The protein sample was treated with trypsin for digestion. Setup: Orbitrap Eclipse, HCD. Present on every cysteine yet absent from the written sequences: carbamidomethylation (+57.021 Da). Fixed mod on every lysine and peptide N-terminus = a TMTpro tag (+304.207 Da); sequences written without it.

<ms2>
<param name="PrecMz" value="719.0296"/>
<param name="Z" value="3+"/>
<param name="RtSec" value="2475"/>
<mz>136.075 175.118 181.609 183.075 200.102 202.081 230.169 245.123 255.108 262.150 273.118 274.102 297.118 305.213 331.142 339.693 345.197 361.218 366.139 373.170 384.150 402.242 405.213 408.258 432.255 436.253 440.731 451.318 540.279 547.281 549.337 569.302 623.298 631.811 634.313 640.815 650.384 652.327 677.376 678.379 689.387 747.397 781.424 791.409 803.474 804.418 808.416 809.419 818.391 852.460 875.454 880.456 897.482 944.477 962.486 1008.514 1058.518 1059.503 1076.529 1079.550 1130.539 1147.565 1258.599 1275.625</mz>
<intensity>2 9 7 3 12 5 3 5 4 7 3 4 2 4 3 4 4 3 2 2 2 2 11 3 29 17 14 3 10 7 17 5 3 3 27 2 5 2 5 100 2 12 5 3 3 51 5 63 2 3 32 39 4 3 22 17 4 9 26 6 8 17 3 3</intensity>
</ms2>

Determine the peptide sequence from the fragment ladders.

Charge 3+ and m/z 719.0296 put the neutral mass of the precursor at 2154.067 Da.

Take water plus a proton (19.018) as the start and read the y series from the C-terminus:
y1 175.118: +156.100 = R
y2 262.150: +87.032 = S
y3 361.218: +99.068 = V
y4 432.255: +71.037 = A
y5 547.281: +115.026 = D
y6 634.313: +87.032 = S
y7 747.397: +113.084 = L/I
y8 804.418: +57.021 = G
y9 875.454: +71.036 = A
y10 962.486: +87.032 = S
y11 1076.529: +114.043 = N
y12 1147.565: +71.036 = A
y13 1275.625: +128.060 = Q
Last y -> MH+ (whole peptide): 879.45 = a stretch that the mass alone does not identify

Take a proton (1.007) as the start and read the b series from the N-terminus:
b1 436.253: +435.246 = M with the terminal +304.21
b2 549.337: +113.084 = L/I
b3 678.379: +129.042 = E
b4 809.419: +131.040 = M
b5 880.456: +71.037 = A
b6 1008.514: +128.058 = Q
b7 1079.550: +71.036 = A

Spectrum assigned to MLEMAQANSAGISDAVSR (calc. 2154.073 Da). Note that the steps do not separate L from I.

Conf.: 99%
Peak assignments: 175.12 [y1+]; 262.15 [y2+]; 361.22 [y3+]; 432.26 [y4+]; 547.28 [y5+]; 634.31 [y6+]; 747.40 [y7+]; 804.42 [y8+]; 875.45 [y9+]; 962.49 [y10+]; 1076.53 [y11+]; 1147.57 [y12+]; 1275.63 [y13+]; 436.25 [b1+]; 549.34 [b2+]; 678.38 [b3+]; 809.42 [b4+]; 880.46 [b5+]; 1008.51 [b6+]; 1079.55 [b7+]; 245.12 [y2-NH3+]; 944.48 [y10-H2O+]; 1058.52 [y11-H2O+]; 1059.50 [y11-NH3+]; 1130.54 [y12-NH3+]; 1258.60 [y13-NH3+]; 791.41 [b4-H2O+]; 408.26 [a1+]; 650.38 [a3+]; 781.42 [a4+]; 852.46 [a5+]; 200.10 [internal-AQ]; 202.08 [internal-NS]; 255.11 [internal-ANS-H2O]; 273.12 [internal-ANS]; 274.10 [internal-SDA]; 331.14 [internal-MAQ]; 373.17 [internal-GISD]; 305.21 [intact tag]